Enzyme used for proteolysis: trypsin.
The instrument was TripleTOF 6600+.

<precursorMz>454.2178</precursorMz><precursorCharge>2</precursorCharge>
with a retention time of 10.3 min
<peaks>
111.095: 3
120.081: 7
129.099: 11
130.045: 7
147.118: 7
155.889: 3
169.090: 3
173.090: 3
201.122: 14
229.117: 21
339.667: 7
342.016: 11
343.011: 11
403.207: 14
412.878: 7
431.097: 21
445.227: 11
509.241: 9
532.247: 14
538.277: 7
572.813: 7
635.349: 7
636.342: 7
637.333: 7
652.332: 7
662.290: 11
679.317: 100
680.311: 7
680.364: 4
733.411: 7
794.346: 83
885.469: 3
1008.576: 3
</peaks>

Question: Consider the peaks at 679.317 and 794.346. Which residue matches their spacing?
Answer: A difference of 115.029 is observed; it matches aspartate (D), residue mass 115.027.

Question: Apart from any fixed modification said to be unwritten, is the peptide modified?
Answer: No reportable modification.

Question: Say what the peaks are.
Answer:
ion	m/z
y3	403.207
y4	532.247
y5	679.317
y6	794.346
b2	229.117
y5-NH3	662.290
a2	201.122
immonium F	120.081

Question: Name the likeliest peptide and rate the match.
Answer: IDFENNR, probability 0.98

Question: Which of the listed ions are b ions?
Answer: b2.

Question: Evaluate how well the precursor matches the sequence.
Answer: +1.7 ppm, based on a calculated m/z of 454.2170.

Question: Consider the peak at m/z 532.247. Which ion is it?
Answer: Assignment for m/z 532.247: y4, i.e. the last 4 residues (ENNR), charge 1+.